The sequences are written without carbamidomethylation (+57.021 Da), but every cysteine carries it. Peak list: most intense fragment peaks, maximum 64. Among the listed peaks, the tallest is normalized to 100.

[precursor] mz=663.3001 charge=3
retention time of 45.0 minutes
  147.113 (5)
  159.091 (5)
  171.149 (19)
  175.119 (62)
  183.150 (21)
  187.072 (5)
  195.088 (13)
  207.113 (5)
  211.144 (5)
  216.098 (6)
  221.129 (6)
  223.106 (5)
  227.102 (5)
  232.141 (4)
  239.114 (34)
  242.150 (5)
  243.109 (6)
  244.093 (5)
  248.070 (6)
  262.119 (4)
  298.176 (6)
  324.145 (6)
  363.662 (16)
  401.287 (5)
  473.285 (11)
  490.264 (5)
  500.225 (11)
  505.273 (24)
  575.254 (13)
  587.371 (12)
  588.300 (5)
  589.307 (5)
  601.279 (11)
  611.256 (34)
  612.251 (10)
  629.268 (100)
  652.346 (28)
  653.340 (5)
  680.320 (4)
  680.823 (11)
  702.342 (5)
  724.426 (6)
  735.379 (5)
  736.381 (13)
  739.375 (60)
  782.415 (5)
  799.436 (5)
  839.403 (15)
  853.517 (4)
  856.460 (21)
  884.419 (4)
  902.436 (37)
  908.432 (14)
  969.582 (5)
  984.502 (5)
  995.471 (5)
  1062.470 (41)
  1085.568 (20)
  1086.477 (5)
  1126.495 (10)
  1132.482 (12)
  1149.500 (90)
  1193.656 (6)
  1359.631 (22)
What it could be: {"HTFGGEPISCYSFSKDR": 0.90}
Modifications: only the fixed ones; Chemical formula: C87H126N24O28S; Precursor mass error: -5.5 ppm; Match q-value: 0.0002; Protein's organism: Dreissena polymorpha; Order not fixed by the main ion series: H1-T2, F3-G5, S14-D16
Annotation: 175.119 is y1; 183.150 is int PI-CO; 187.072 is int GE; 211.144 is int PI; 227.102 is int EP; 239.114 is b2; 244.093 is int GGE; 248.070 is int SC; 262.119 is int FGG; 298.176 is int PIS; 363.662 is b7(2+); 500.225 is b5; 505.273 is y4; 575.254 is y9(2+); 611.256 is b6-H2O; 629.268 is b6; 652.346 is y5; 680.320 is y11(2+); 739.375 is y6; 839.403 is b8; 884.419 is y7-H2O; 902.436 is y7; 908.432 is b9-H2O; 1062.470 is y8; 1086.477 is b10; 1132.482 is y9-NH3; 1149.500 is y9; 1359.631 is y11

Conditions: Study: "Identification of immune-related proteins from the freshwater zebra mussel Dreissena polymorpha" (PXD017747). Species sampled: Dreissena polymorpha. The peptides come from proteins digested with trypsin. MS used: Q Exactive HF.